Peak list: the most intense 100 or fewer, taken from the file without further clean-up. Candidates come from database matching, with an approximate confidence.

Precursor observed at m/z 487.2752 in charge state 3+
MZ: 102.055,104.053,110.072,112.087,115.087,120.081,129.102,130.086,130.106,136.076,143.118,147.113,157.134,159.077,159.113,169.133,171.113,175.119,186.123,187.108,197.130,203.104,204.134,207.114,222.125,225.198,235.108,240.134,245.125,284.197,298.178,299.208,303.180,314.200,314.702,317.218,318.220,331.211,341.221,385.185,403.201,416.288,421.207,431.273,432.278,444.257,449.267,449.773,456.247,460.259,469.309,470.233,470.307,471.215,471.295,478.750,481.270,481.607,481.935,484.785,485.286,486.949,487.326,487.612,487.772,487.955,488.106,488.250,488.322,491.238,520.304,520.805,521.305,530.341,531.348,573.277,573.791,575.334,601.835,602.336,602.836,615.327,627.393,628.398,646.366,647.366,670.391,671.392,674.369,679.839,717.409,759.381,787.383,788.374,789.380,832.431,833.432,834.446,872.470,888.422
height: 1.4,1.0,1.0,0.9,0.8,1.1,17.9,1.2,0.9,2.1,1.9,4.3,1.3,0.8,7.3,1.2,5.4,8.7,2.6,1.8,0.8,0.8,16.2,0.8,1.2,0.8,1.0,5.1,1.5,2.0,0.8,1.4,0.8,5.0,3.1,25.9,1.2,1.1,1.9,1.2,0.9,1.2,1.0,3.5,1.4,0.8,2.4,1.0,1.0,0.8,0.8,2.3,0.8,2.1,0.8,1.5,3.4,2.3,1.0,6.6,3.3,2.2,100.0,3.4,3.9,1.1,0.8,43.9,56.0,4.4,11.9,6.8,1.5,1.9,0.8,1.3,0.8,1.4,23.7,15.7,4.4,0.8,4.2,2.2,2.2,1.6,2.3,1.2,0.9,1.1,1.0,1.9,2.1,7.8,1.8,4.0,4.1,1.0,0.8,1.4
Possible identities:
1) EKYAAARPLEGVR: 90%
Theoretical neutral mass: 1458.7943 Da | Precursor mass error: +6.5 ppm | Matched intensity: 22% | From protein: Adenosylhomocysteinase (ahcY, B2UR10) | Species: Akkermansia muciniphila | Order not fixed by the main ion series: A6-R7, P8-E10, G11-V12
Ions assigned:
a1	102.06
immonium R-NH3	112.09
immonium Y	136.08
y1	175.12
b2-H2O	240.13
y3	331.21
b3-H2O	403.20
b3	421.21
y12+++	444.26
y8++	449.27
y8++ 13C	449.77
parent-H2O+++	481.27
parent-H2O+++ 13C	481.61
y9++	484.79
y9++ 13C	485.29
y10++	520.30
y10++ 13C	520.81
y10++ 13C2	521.31
y11++	601.84
y11++ 13C	602.34
y11++ 13C2	602.84
y6	670.39
y6 13C	671.39

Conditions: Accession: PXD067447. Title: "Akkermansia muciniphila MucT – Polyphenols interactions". Biological source: Akkermansia muciniphila ATCC BAA-835. Recorded for this sample: strain: MucT (ATCC BAA-835); material: cells; medium: basal medium; treatment: vehicle control; time: 21 h. Proteins were subjected to digestion with trypsin. These are HCD spectra acquired on Orbitrap Exploris 480.